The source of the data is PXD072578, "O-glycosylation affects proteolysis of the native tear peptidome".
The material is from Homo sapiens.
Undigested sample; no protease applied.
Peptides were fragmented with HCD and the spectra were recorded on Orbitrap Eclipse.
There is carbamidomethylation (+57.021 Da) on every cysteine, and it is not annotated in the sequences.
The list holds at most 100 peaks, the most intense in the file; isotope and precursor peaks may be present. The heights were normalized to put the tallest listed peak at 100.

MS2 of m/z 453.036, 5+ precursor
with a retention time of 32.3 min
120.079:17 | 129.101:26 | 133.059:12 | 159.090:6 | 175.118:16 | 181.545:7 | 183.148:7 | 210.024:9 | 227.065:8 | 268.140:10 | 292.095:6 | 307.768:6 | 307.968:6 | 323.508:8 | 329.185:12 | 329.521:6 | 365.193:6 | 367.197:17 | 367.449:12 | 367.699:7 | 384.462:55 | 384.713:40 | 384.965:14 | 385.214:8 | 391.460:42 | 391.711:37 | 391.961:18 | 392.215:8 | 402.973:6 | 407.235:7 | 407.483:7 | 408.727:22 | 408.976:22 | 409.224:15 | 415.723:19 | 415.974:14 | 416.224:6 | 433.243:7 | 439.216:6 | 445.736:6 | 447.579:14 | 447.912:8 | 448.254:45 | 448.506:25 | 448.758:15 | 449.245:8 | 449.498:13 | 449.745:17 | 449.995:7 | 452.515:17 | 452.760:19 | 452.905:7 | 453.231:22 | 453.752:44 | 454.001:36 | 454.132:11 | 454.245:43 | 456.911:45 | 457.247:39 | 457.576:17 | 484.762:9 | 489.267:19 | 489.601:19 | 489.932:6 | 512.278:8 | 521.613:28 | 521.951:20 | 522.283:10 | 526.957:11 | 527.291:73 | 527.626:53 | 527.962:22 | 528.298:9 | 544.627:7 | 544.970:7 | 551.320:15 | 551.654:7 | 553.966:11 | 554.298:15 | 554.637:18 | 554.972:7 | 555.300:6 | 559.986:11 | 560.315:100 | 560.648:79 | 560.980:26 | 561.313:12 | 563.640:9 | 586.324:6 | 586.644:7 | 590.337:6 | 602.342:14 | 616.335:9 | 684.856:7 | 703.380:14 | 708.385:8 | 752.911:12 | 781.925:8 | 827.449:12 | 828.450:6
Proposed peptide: [Gln->pyro-Glu]-QRPPKPGGHHRHPPPPPFQN
Assignment confidence: probable, 90%
Molecular formula: C103H149N35O24; Theoretical neutral mass: 2260.1515 Da; Cleavages seen: 10 of 19; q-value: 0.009; From protein: Proline-rich protein 4 (PRR4, Q16378); Protein positions: 71-90; Neutral mass: 2260.144 Da; Order taken from the database: Q1-R2, P4-K5, P6-R11, P17-Q19
Annotated peaks:
m/z 120.079: immonium F
m/z 133.059: y1
m/z 268.140: b2
m/z 365.193: b3
m/z 456.911: b12³⁺
m/z 457.247: b12³⁺ 13C
m/z 489.267: b13³⁺
m/z 489.601: b13³⁺ 13C
m/z 489.932: b13³⁺ 13C2
m/z 521.613: b14³⁺
m/z 521.951: b14³⁺ 13C
m/z 522.283: b14³⁺ 13C2
m/z 553.966: b15³⁺
m/z 554.298: b15³⁺ 13C
m/z 554.637: b15³⁺ 13C2
m/z 554.972: b15³⁺ 13C3
m/z 586.324: b16³⁺
m/z 590.337: b5
m/z 616.335: b11²⁺
m/z 684.856: b12²⁺
m/z 781.925: b14²⁺